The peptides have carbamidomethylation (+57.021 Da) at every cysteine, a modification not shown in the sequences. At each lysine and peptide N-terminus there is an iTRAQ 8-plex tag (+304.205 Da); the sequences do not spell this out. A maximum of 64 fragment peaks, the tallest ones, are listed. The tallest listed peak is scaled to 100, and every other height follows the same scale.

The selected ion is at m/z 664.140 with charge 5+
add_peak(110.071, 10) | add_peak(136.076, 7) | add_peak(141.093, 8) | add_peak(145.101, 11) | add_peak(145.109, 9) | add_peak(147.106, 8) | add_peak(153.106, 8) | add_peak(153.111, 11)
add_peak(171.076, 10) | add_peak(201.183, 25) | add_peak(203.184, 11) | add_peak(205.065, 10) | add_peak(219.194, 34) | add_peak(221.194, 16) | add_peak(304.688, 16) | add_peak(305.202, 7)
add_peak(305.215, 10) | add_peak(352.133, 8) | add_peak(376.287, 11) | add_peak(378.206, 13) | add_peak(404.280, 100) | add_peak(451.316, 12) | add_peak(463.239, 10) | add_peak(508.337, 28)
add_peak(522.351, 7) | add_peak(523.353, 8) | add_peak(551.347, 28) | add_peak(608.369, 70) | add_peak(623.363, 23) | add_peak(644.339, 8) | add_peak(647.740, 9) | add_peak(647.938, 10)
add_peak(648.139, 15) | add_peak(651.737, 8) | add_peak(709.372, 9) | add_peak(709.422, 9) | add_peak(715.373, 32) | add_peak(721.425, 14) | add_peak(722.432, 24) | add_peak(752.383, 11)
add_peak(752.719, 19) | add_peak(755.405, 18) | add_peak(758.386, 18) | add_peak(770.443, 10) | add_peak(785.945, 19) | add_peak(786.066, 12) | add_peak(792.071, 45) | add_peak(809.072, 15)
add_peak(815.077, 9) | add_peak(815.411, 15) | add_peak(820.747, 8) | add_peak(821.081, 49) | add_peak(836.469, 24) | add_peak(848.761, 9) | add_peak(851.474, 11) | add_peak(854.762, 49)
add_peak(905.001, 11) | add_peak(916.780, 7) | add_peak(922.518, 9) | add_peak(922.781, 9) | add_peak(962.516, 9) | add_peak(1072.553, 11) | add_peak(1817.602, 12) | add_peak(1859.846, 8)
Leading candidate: VFGM[Oxidation]TSTEGYDHTESKAEVDGK [almost certain]
Modified residues: oxidation on M4
Explained intensity: 63%
Observed mass: 3315.664 Da
Ion assignments:
404.280: b1
608.369: b3
821.081: y17+++
854.762: y18+++
792.071: y16+++
715.373: y14+++
508.337: y2
551.347: b2
836.469: y10++
722.432: y4
623.363: y3
785.945: y9++
755.405: b4
758.386: y15+++
721.425: y8++
451.316: y1
1072.553: y14++
376.287: a1
905.001: y11++
851.474: y5
305.215: cleaved tag
110.071: imm H
205.065: internal GM[Oxidation]
962.516: y12++
922.518: y6
922.781: y20+++
523.353: a2
352.133: internal FGM[Oxidation]
136.076: imm Y

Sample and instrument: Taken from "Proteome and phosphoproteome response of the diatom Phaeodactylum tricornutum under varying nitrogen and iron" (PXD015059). The specimen is from Phaeodactylum tricornutum. Sample details: material: cells; fraction: fraction 3. Measured on LTQ Orbitrap Velos.